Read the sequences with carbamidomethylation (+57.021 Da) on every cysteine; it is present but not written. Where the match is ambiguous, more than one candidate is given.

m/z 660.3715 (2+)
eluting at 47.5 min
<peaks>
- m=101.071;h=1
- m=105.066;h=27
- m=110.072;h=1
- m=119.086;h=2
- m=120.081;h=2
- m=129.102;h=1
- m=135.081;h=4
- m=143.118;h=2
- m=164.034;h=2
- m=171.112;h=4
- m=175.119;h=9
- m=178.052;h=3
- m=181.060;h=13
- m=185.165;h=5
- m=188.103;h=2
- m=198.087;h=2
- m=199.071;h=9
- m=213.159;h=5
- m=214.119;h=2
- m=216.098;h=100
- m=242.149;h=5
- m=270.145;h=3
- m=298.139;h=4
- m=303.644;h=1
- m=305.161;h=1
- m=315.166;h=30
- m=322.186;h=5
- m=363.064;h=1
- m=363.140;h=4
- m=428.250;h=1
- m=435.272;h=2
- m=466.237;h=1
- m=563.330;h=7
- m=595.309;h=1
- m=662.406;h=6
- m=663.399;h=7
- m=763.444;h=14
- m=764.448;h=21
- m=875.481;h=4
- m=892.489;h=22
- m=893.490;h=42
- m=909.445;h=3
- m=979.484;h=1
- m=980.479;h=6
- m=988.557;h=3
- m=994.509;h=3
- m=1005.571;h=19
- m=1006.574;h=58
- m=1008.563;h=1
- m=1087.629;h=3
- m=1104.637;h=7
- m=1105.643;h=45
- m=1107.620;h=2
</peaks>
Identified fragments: 175.119: y1 +R, 322.186: y2 +F, 435.272: y3 +L, 563.330: y4 +Q, 763.444: y6 +TV, 892.489: y7 +E, 1005.571: y8 +L, 1104.637: y9 +V, 216.098: b2 +SQ, 315.166: b3 +V, 428.250: b4 +L, 305.161: y2-NH3, 198.087: b2-H2O, 199.071: b2-NH3, 298.139: b3-NH3, 188.103: a2, 185.165: int(VL-CO), 213.159: int(VL), 242.149: int(QL), 101.071: imm. Q, 120.081: imm. F
Best candidate: SQVLETVQLFR
How sure: high
Formula: C59H98N16O18 | Error: +3.0 ppm | Matched intensity: 48% | Backbone bonds with an ion: 8 of 10 | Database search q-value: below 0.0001 | Stretches of unproven order: S1-Q2, T6-V7

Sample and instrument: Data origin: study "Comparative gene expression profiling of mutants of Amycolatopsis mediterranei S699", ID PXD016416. Sample organism: Amycolatopsis mediterranei S699. Sample details: material: cells. The proteins had been digested by trypsin. Instrument: Q Exactive.